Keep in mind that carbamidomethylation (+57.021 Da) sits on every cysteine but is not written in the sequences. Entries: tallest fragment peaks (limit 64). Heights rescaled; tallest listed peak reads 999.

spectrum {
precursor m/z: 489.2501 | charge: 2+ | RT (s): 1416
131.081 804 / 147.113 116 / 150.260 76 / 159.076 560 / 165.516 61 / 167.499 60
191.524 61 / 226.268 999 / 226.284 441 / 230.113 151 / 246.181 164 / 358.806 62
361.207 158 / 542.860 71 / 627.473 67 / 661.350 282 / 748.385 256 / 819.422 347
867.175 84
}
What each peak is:
mz,ion
147.113,y1
246.181,y2
361.207,y3
661.350,y7
748.385,y8
819.422,y9
159.076,b2
230.113,b3
131.081,a2
Ranking:
#1 SAASGSGVDVK (0.99)
Mods: none; Elemental formula: C39H68N12O17; Calculated mass: 976.4825 Da; Mass error: +3.2 ppm; Protein's organism: Chlamydomonas reinhardtii; Observed mass: 976.486 Da

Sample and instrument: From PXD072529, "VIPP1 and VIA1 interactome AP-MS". Species listed for the study: Synechocystis sp. PCC 6803 and Chlamydomonas reinhardtii. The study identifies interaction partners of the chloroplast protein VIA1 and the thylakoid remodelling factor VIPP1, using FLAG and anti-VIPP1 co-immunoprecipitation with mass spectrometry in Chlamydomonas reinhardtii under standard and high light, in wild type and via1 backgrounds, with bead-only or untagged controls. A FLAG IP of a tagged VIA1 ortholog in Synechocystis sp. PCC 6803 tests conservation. Conditions of this sample: extract: co-immunoprecipitation eluate, in-gel trypsin digest. For digestion, trypsin was used. Ion dissociation was performed by HCD.